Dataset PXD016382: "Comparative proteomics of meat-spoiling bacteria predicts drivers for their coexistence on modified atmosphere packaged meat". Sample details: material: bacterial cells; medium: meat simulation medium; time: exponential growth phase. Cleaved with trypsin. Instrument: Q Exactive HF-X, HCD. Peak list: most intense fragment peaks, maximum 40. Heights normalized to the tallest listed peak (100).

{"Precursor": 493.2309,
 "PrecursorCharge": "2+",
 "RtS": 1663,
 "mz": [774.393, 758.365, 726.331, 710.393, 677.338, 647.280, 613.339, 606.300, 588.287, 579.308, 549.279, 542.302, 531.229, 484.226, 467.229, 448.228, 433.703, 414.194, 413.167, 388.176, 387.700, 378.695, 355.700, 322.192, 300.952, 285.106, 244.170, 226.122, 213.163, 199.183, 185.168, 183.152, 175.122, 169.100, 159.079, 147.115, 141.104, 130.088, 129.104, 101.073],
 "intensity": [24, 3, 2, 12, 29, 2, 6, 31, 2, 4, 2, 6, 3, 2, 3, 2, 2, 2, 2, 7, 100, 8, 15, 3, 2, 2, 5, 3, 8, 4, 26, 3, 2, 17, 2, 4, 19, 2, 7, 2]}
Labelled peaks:
  101.073 Imm-Q
  159.079 b2
  175.122 y1
  322.192 y2
  414.194 y6^2
  433.703 y7-H2O^2
  484.226 precursor-H2O^2
  726.331 y5
Interpretation: TGTM[Oxidation]QEFR (0.90)
Mods: oxidation on M4 | Theoretical neutral mass: 984.4335 Da | Explained intensity: 4% | Cleavages seen: 4 of 7 | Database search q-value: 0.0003 | Protein match: Small ribosomal subunit protein bS21 (rpsU, A0A1D2LIK1) | Protein positions: 26-33 | Taxon: Brochothrix thermosphacta | Precursor neutral mass: 984.447 Da | Stretches of unproven order: T1-G2, M4-E6